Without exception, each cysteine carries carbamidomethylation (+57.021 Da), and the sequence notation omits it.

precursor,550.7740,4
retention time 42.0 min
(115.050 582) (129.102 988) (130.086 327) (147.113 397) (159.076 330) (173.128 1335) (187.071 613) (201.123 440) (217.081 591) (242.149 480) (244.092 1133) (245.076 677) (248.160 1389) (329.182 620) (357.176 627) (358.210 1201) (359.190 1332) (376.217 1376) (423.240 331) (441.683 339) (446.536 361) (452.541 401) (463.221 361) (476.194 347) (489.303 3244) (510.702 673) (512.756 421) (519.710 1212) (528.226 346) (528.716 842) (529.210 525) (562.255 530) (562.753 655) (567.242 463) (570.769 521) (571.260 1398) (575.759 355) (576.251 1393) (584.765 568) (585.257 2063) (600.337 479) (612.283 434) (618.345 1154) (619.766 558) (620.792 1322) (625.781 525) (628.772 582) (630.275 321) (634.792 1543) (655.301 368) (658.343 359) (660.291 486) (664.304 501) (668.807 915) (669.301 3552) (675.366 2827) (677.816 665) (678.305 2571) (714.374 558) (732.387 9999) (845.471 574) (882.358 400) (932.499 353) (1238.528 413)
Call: DEKQEN[Deamidated]HSSLVSLGGEIQTK (probable); DEKQ[Deamidated]ENHSSLVSLGGEIQTK (outside chance)
These differ only in where the modification sits.
Mods: deamidation on N6; Chemical formula: C91H150N26O37; Theoretical neutral mass: 2199.0655 Da; Precursor mass error: +0.6 ppm; Matched intensity: 81%; Source protein: Zinc finger protein with KRAB and SCAN domains 4 (ZKSCAN4, Q969J2); Position in protein: 247-266; Species: Homo sapiens
Interpreted peaks (top candidate):
m/z 147.113: y1 +K
m/z 248.160: y2 +T
m/z 376.217: y3 +Q
m/z 489.303: y4 +I
m/z 618.345: y5 +E
m/z 675.366: y6 +G
m/z 732.387: y7 +G
m/z 845.471: y8 +L
m/z 423.240: y8++
m/z 932.499: y9 +S
m/z 245.076: b2 +DE
m/z 630.275: b5 +KQE
m/z 882.358: b7 +N[Deamidated]H
m/z 441.683: b7++
m/z 528.716: b9++ +SS
m/z 585.257: b10++ +L
m/z 634.792: b11++ +V
m/z 678.305: b12++ +S
m/z 452.541: b12+++
m/z 571.260: b16+++
m/z 129.102: y1-H2O
m/z 130.086: y1-NH3
m/z 358.210: y3-H2O
m/z 359.190: y3-NH3
m/z 600.337: y5-H2O
m/z 658.343: y6-NH3
m/z 329.182: y6-H2O++
m/z 714.374: y7-H2O
m/z 476.194: b8-H2O++
m/z 519.710: b9-H2O++
m/z 576.251: b10-H2O++
m/z 625.781: b11-H2O++
m/z 669.301: b12-H2O++
m/z 217.081: a2
m/z 115.050: internal GG
m/z 159.076: internal GE-CO
m/z 173.128: internal SL-CO
m/z 187.071: internal GE
m/z 201.123: internal SL
m/z 242.149: internal IQ
m/z 244.092: internal GGE
m/z 357.176: internal LGGE

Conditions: Species sampled: Homo sapiens. Protease for the digest: trypsin. Fragmentation | HCD.